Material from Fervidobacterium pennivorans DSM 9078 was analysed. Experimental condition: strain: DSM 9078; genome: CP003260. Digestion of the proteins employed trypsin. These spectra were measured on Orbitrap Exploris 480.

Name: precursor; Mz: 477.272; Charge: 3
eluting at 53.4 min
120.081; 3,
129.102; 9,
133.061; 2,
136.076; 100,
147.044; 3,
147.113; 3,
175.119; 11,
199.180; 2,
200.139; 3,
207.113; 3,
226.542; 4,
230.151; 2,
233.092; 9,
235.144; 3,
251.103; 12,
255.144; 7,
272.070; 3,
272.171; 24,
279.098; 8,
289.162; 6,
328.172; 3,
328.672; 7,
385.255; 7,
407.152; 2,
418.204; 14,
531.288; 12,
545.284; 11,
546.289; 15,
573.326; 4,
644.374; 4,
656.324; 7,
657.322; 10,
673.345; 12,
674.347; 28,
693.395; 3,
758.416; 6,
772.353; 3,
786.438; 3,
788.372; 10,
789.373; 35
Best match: TKTEIVNLIENR
Certainty: 90%
Alternative assignments: none
Mods: none
Elemental formula: C61H108N18O21
Explained intensity: 15%
Cleavages seen: 8 of 11
Observed mass: 1428.794 Da
Residues whose order the peaks leave open: T1-K2, T3-I5
Peak labels: 175.119 is y1, 289.162 is y2, 418.204 is y3, 531.288 is y4, 644.374 is y5, 758.416 is y6, 230.151 is b2, 573.326 is b5, 786.438 is b7